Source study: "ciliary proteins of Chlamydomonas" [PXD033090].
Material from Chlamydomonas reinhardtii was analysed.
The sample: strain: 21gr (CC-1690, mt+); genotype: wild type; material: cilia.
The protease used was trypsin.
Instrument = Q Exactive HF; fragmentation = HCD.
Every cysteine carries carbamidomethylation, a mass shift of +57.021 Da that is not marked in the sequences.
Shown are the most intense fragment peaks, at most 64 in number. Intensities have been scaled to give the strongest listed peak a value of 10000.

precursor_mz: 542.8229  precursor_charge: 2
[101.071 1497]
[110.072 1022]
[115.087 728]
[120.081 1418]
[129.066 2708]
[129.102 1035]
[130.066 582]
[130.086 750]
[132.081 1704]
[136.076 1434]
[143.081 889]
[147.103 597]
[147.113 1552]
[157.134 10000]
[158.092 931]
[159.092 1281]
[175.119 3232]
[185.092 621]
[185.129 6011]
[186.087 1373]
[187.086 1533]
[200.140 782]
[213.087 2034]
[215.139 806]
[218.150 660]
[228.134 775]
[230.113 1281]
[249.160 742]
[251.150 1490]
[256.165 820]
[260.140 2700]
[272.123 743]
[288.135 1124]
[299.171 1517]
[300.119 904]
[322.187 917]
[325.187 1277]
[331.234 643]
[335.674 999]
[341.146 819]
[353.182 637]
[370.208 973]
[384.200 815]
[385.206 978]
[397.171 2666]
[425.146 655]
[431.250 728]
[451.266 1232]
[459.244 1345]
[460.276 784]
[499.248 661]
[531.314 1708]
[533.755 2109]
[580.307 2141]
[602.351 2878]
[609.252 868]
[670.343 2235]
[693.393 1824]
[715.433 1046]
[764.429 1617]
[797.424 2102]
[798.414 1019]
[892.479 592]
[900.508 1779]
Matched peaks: 147.113 is y(1), 218.150 is y(2), 331.234 is y(3), 460.276 is y(4), 531.314 is y(5), 602.351 is y(6), 715.433 is y(7), 900.508 is y(9), 185.129 is b(2), 256.165 is b(3), 370.208 is b(4), 129.102 is y(1)-H2O, 130.086 is y(1)-NH3, 200.140 is y(2)-H2O, 353.182 is b(4)-NH3, 157.134 is a(2), 272.123 is internal AAE, 299.171 is internal LAN, 385.206 is internal LAAE
Putative peptide: ALANLAAELAK (99%)
Mods: none; Theoretical neutral mass: 1083.6288 Da; Precursor error: +2.2 ppm; Matched intensity: 37%; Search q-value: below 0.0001; Protein: Uncharacterized protein (CHLRE_09g395769v5, A0A2K3DEL0); Residues: 3154-3164